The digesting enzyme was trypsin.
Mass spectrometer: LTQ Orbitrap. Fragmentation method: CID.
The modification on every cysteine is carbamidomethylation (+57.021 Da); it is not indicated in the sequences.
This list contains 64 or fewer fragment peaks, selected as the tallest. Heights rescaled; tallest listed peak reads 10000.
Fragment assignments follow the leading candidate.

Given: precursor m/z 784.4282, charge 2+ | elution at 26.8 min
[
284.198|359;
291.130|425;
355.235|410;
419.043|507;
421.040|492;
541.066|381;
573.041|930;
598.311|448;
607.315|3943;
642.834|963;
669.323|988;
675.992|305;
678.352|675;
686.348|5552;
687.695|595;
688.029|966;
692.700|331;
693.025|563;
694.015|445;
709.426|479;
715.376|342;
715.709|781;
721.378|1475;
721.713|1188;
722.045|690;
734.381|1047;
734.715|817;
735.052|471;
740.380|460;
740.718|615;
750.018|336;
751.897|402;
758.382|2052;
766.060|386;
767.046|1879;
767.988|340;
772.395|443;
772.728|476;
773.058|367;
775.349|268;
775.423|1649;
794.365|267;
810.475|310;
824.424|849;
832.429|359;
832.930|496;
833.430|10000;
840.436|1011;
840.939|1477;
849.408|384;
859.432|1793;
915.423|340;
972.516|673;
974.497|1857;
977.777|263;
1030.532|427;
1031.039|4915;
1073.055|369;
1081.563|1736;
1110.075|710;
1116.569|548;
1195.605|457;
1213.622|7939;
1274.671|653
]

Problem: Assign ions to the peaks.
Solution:
* 284.198 = b3+
* 355.235 = b4+
* 598.311 = y11-H2O++
* 607.315 = y11++
* 642.834 = y12++
* 678.352 = y13++
* 709.426 = b8+
* 740.380 = y6-H2O+
* 758.382 = y6+
* 775.423 = prec-H2O++
* 810.475 = b9+
* 859.432 = y7+
* 972.516 = y8+
* 1116.569 = y10+
* 1195.605 = y11-H2O+
* 1213.622 = y11+
* 1274.671 = b13+

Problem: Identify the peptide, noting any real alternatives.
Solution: {"VLAAPGSITPHTEFK": "confident"}

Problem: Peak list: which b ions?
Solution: b3, b4, b8, b9 and b13.

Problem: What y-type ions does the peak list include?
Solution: y6, y7, y8, y10, y11, y12 and y13.

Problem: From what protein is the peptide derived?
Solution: Elongation factor Tu (tuf, P64028), residues 292 to 306.